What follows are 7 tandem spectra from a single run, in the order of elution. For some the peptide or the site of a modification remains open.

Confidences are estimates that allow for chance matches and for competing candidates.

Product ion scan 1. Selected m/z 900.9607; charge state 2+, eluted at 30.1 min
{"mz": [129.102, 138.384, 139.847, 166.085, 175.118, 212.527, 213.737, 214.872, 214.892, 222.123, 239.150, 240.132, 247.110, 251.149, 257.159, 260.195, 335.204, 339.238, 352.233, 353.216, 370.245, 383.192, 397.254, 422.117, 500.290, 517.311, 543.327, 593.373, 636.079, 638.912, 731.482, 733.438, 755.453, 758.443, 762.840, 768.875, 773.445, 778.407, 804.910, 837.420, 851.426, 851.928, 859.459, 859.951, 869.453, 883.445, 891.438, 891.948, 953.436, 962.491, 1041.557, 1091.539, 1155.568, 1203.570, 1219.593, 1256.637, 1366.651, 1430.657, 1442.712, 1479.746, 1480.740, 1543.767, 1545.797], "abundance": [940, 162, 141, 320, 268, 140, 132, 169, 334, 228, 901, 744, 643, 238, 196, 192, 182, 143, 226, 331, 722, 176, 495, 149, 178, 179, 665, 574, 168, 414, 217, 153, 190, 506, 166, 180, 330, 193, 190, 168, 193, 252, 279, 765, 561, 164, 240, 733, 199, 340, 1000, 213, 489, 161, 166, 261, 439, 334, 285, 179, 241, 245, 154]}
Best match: QKLFQEDNGM[Oxidation]PVHLK selected as M+1
Match confidence: 99%
Modifications: oxidation on M10
Molecular formula: C79H126N22O24S
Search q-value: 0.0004
Labelled peaks:
- 129.10: y1-H2O
- 239.15: b2-H2O
- 240.13: b2-NH3
- 257.16: b2
- 260.20: y2
- 352.23: b3-H2O
- 353.22: b3-NH3
- 370.25: b3
- 397.25: y3
- 500.29: b4-NH3
- 517.31: b4
- 593.37: y5
- 891.44: p-H2O^2
- 891.95: p-NH3^2
- 1091.54: y10-CH4SO
- 1219.59: y11-CH4SO
- 1430.66: y12
- 1479.75: y13-CH4SO
- 1480.74: y13-CH4SO iso1
- 1543.77: y13

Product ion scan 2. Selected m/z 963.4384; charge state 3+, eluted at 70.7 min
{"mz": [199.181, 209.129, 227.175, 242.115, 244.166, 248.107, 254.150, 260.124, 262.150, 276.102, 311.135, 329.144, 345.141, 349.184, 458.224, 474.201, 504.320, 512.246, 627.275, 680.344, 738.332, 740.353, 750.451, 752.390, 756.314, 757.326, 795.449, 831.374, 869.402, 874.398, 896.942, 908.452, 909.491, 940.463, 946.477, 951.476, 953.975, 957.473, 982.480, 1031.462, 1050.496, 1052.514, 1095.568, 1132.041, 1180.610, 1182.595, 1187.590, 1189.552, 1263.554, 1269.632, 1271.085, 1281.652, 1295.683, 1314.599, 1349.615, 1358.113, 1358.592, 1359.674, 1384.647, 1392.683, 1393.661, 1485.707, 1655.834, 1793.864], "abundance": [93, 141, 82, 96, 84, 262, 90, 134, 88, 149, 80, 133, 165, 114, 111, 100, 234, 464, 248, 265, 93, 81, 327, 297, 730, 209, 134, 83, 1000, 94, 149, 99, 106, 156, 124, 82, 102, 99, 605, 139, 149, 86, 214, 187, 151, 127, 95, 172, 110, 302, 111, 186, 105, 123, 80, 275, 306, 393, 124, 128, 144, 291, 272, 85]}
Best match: TASSYDYGYSHGLTDSSLLLEDYSSR selected as M+1
Match confidence: 99%
Modifications: none
Molecular formula: C125H183N31O48
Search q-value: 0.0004
Labelled peaks:
- 199.18: int(LL-CO)
- 227.18: int(LL)
- 242.12: b3-H2O
- 260.12: b3
- 262.15: y2
- 329.14: b4-H2O
- 349.18: y3
- 512.25: y4
- 627.28: y5
- 756.31: y6
- 869.40: y7
- 896.94: y16^2
- 940.46: y17^2
- 982.48: y8
- 1050.50: y19^2
- 1095.57: y9
- 1132.04: y20^2
- 1182.60: y10
- 1189.55: y21^2
- 1269.63: y11
- 1271.09: y22^2
- 1314.60: y23^2
- 1349.62: y24-NH3^2
- 1358.11: y24^2
- 1384.65: y12
- 1485.71: y13
- 1655.83: y15

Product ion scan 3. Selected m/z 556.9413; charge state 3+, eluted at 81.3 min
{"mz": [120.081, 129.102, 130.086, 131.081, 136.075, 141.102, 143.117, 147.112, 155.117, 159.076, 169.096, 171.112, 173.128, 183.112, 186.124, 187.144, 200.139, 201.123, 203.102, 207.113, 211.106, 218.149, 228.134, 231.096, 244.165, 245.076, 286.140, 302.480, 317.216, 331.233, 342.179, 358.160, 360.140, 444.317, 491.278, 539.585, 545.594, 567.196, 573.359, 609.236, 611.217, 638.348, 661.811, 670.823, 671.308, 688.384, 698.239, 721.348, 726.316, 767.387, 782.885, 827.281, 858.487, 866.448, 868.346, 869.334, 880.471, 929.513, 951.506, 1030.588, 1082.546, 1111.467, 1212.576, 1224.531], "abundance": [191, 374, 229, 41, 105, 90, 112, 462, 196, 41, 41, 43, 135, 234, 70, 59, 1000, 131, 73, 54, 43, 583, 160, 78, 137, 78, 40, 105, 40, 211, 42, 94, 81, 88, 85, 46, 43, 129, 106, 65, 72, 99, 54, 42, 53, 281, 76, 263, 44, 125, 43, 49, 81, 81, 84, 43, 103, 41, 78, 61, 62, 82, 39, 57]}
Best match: no reliable match

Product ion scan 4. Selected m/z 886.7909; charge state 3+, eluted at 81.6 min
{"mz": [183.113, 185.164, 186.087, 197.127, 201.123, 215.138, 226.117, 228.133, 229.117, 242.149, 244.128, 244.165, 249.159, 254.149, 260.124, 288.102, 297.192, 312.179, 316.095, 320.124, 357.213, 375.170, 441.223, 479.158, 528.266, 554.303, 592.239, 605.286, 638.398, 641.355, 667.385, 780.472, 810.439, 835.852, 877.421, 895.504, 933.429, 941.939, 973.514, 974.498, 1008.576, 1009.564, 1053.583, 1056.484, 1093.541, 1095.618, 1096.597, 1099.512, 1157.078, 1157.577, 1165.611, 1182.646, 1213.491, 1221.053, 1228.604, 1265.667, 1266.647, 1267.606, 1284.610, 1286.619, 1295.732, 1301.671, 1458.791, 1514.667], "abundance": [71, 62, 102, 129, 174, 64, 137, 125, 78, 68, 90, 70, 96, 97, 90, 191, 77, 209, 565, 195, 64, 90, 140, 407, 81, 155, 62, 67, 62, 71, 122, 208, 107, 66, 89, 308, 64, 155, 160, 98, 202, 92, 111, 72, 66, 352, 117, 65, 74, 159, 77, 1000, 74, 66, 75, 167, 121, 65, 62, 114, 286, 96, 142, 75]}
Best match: VGSVLQEGC[Nethylmaleimide]EKVSQLYGDLQHLK selected as M+3
Match confidence: 90%
Modifications: N-ethylmaleimide on C9
Molecular formula: C116H187N31O38S
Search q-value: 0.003
Labelled peaks:
- 226.12: b3-H2O
- 244.13: b3
- 638.40: y5
- 810.44: y7
- 973.51: y8
- 1157.08: y19^2
- 1157.58: y19^2 iso1
- 1301.67: y11

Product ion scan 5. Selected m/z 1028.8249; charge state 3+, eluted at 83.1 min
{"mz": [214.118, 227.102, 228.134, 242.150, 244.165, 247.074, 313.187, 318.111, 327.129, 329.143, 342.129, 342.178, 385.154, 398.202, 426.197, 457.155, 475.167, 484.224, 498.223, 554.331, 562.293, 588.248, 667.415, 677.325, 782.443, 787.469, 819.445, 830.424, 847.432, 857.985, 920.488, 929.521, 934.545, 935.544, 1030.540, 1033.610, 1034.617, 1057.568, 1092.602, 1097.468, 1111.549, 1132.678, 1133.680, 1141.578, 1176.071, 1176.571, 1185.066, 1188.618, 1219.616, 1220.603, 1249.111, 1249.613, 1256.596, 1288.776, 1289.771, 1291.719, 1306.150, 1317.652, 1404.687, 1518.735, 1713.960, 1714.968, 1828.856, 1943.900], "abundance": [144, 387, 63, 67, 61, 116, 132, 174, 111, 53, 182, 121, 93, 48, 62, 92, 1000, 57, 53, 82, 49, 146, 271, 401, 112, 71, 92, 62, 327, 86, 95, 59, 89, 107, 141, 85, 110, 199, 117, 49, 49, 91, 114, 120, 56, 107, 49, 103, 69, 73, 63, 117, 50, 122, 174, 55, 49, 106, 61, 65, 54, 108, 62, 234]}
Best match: YRELN[Deamidated]GLPIMESNYFDPSKIQLPEDD
Match confidence: 98%
Modifications: deamidation on N5
Molecular formula: C137H206N32O47S
Precursor error: +3.1 ppm
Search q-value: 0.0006
Labelled peaks:
- 227.10: int(PE)
- 242.15: int(IQ)
- 313.19: int(PSK)
- 342.13: int(PED)
- 457.16: y4-H2O
- 475.17: y4
- 554.33: int(PSKIQ)
- 562.29: b4
- 588.25: y5
- 667.42: int(PSKIQL)
- 677.33: b5
- 847.43: b7
- 1057.57: b9
- 1141.58: y10
- 1176.07: y20^2
- 1176.57: b20-NH3^2
- 1185.07: b20^2
- 1188.62: b10
- 1249.11: b21^2
- 1249.61: b21^2 iso1
- 1256.60: y11
- 1317.65: b11
- 1404.69: b12
- 1518.74: b13
- 1828.86: b15
- 1943.90: b16

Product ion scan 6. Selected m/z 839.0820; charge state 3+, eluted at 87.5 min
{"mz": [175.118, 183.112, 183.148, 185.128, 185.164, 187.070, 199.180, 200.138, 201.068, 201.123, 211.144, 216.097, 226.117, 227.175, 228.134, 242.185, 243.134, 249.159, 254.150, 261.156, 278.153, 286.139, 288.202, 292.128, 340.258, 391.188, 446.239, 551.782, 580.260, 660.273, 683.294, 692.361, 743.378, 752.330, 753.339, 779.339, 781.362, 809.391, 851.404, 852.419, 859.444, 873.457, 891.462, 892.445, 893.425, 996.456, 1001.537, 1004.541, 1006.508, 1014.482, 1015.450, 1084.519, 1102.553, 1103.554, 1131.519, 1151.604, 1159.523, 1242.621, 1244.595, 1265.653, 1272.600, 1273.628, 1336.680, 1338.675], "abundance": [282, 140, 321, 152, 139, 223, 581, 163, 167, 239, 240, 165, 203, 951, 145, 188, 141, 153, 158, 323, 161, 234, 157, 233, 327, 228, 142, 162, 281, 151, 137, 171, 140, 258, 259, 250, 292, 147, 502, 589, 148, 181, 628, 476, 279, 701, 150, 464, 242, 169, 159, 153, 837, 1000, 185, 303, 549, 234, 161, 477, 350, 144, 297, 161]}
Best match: C[Nethylmaleimide]RAPEVSQYIYQVYDSILKN selected as M+1
Match confidence: 50%
Close rivals: none of these (50%)
Labelled peaks:
- 201.07: a1
- 261.16: y2
- 391.19: b6^2
- 580.26: b9^2
- 781.36: b6
- 996.46: b8
- 1014.48: b16^2
- 1131.52: a9
- 1159.52: b9
- 1242.62: y10
- 1272.60: b10
- 1338.68: y11-NH3

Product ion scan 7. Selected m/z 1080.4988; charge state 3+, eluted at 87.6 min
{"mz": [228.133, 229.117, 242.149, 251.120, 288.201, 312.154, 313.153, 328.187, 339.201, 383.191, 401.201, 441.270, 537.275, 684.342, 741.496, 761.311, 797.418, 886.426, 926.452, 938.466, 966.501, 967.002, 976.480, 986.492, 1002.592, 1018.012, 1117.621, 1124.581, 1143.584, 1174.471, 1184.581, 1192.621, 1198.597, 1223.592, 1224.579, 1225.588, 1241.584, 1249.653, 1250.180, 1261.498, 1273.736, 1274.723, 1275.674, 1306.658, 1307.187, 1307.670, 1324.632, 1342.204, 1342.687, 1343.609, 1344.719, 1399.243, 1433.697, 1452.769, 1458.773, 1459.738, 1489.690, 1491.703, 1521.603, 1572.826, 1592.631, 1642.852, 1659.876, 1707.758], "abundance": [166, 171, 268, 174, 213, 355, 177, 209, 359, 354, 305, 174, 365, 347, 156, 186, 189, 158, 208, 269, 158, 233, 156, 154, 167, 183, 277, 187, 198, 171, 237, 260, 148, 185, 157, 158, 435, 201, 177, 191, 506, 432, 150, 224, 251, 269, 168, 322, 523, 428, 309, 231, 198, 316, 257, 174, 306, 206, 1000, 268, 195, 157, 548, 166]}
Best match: VLM[Oxidation]DDLGLSQDSAGLSMFTGEEEIFSFQR selected as M+1
Match confidence: 75%
Close rivals: VLM[Oxidation]DDLGLSQ[Deamidated]DSAGLSMFTGEEEIFSFQR (10%); none of these (15%)
The 1 Da shift has two readings: isotope or deamidation.
Labelled peaks, assuming the first:
- 537.28: y4
- 684.34: y5
- 797.42: y6
- 1241.58: y10
- 1343.61: b13-H2O
- 1489.69: y12
- 1707.76: y14

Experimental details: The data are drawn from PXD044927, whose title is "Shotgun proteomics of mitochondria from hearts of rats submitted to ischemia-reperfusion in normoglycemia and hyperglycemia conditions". Sample origin: Rattus norvegicus. Study of how hyperglycemia affects heart sensitivity to ischemia-reperfusion. Isolated rat hearts were perfused ex vivo with normoglycemic or hyperglycemic Krebs-Henseleit buffer and submitted to ischemia-reperfusion, and cardiac mitochondria were analysed by label-free shotgun proteomics. The sample: material: cardiac mitochondria; treatment: ex vivo ischemia-reperfusion; medium: hyperglycemic Krebs-Henseleit buffer. Cleavage enzyme: trypsin. What were the spectra measured on? Q Exactive HF.